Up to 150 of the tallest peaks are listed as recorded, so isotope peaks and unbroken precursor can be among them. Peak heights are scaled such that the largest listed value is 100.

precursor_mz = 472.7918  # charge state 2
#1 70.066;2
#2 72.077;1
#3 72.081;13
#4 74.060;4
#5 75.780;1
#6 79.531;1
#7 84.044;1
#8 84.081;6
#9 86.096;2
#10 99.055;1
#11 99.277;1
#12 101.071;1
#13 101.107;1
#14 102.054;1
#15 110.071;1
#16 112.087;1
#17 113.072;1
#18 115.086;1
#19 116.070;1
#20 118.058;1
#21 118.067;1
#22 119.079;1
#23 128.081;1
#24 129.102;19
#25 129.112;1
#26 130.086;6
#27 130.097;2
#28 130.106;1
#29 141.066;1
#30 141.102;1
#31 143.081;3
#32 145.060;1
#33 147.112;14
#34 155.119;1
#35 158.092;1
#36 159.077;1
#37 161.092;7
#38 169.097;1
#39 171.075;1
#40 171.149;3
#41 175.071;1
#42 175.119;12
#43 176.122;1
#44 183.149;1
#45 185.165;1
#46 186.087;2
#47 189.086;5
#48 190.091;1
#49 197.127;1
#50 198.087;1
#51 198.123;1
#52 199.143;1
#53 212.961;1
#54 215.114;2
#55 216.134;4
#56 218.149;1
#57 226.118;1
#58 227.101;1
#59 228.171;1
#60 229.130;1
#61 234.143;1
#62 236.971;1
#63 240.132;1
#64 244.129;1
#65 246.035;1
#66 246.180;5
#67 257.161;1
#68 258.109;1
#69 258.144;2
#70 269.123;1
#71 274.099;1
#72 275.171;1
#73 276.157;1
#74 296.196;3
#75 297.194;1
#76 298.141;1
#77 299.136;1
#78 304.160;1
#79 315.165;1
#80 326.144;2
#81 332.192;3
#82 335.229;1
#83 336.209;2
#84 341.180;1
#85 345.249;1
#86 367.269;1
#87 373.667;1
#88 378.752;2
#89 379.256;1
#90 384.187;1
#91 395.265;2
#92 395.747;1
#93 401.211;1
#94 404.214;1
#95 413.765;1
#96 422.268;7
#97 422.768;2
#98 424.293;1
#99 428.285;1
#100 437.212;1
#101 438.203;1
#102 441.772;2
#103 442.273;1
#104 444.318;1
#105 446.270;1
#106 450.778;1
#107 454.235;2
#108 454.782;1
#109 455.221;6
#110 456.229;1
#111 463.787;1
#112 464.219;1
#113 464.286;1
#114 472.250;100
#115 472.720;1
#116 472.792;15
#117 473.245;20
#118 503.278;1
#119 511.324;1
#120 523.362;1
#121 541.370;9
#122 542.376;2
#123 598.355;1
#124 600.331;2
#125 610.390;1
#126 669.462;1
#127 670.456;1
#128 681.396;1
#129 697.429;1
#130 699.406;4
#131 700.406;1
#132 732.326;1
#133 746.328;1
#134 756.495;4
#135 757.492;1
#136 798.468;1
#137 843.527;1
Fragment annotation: 129.102 y1-H2O, 472.792 precursor++, 147.112 y1, 72.081 imm V, 541.370 y5, 422.268 y8++, 161.092 a2, 130.086 y1-NH3, 84.081 imm K-NH3, 246.180 y2, 189.086 b2, 216.134 SK internal, 756.495 y7, 74.060 a1, 699.406 b7, 171.149 VV-CO internal, 296.196 PVV internal, 422.768 y8++ isotope, 378.752 y7++, 542.376 y5 isotope, 395.265 PVVV internal, 70.066 imm P, 600.331 b6, 669.462 y6, 463.787 precursor-H2O++, 198.123 SK-H2O internal, 199.143 VV internal, 197.127 PV internal, 171.075 b2-H2O, 345.249 y3, 798.468 b8, 757.492 y7 isotope, 464.286 precursor-H2O++ isotope, 258.109 b3-H2O, 681.396 b7-H2O, 700.406 b7 isotope, 379.256 y7++ isotope, 228.171 y2-H2O, 101.107 imm K, 424.293 KPVV internal, 404.214 b4, 843.527 y8, 190.091 b2 isotope, 444.318 y4, 175.071 SS internal
Leading candidate: TSSKPVVVK
Probability: 99%
PTMs: none; Formula: C42H77N11O13; Monoisotopic mass: 943.5702 Da; Mass error: -1.3 ppm; Cleavages seen: 8 of 8; Stretches of unproven order: none

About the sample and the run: The sample was sourced from Bos taurus. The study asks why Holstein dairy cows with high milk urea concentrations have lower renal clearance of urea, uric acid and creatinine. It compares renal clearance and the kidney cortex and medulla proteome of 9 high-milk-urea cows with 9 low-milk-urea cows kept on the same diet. Proteolysis: trypsin. The instrument used was Q Exactive HF.